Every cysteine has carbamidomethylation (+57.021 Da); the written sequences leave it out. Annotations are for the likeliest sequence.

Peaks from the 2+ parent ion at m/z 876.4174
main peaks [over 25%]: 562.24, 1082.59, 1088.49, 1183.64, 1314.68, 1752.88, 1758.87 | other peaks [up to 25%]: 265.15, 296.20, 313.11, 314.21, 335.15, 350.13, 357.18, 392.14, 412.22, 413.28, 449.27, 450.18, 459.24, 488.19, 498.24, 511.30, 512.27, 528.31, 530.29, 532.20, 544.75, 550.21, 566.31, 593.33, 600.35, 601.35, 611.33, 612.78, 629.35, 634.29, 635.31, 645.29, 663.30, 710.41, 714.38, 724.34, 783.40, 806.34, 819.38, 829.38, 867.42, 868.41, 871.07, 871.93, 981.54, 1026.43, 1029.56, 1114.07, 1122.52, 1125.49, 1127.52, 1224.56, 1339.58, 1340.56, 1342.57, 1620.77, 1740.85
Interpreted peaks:
b3-H2O: 296.20
b3: 314.21
y2: 335.15
GDAI internal: 357.18
b4: 413.28
y3: 450.18
b5: 528.31
y10²⁺: 562.24
b6-H2O: 611.33
y11²⁺: 612.78
b6: 629.35
y5: 634.29
y7: 806.34
p-H2O²⁺: 867.42
y9: 1026.43
Top hit: LTVVDTPGYGDAIN[Deamidated]CR (firm, 99%)
Modifications: deamidation on N14
Monoisotopic mass: 1750.8196 Da
Mass error: +0.4 ppm
Explained intensity: 22%
Bond coverage: 9 of 15
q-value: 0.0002
Protein: Septin-2 (SEPTIN2, Q15019)
Organism: Homo sapiens

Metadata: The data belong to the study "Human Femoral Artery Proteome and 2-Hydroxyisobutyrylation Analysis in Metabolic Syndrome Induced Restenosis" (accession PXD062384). The sample originates from Homo sapiens. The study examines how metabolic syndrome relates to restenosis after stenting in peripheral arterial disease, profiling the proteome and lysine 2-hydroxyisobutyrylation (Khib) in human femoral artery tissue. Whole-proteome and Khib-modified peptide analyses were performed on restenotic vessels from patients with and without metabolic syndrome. Proteolysis was carried out with trypsin. Note that the instrument was timsTOF Pro. Fragment peaks have been charge-reduced to 1+ wherever their charge could be determined.